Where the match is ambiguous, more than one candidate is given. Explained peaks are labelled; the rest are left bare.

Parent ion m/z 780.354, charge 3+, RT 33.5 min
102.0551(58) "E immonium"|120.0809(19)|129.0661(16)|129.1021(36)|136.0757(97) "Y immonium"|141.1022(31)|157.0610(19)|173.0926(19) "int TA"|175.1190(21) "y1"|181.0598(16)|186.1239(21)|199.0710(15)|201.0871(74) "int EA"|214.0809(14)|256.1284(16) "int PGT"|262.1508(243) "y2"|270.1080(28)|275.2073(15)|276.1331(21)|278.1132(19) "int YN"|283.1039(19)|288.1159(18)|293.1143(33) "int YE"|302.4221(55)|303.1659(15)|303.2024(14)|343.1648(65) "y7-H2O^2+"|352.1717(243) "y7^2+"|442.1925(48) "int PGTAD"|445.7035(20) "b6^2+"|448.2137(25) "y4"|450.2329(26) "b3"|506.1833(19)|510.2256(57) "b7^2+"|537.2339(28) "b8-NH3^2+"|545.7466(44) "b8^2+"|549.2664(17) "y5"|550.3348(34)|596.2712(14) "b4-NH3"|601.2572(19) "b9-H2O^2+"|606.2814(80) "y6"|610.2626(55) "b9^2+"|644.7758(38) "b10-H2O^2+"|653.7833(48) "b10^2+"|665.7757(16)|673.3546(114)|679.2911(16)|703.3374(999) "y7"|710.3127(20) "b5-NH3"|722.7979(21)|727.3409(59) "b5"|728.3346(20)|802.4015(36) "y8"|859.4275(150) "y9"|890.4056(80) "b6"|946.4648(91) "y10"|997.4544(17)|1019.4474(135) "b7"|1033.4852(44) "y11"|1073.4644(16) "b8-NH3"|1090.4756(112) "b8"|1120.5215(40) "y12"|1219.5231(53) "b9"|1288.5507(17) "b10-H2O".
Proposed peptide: K[Carbamidomethyl]YTYNYEAESSSGVPGTADSR
Match probability: 70%
Alternatives: [Carbamidomethyl]-KYTYNYEAESSSGVPGTADSR, 20%
Organism: Homo sapiens

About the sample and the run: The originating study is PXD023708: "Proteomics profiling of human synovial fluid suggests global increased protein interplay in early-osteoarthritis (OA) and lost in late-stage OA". Species of origin: Homo sapiens. The sample: material: synovial fluid; clinical group: knee osteoarthritis. The proteins were cleaved with trypsin. Fragmentation: HCD; instrument: Q Exactive HF-X.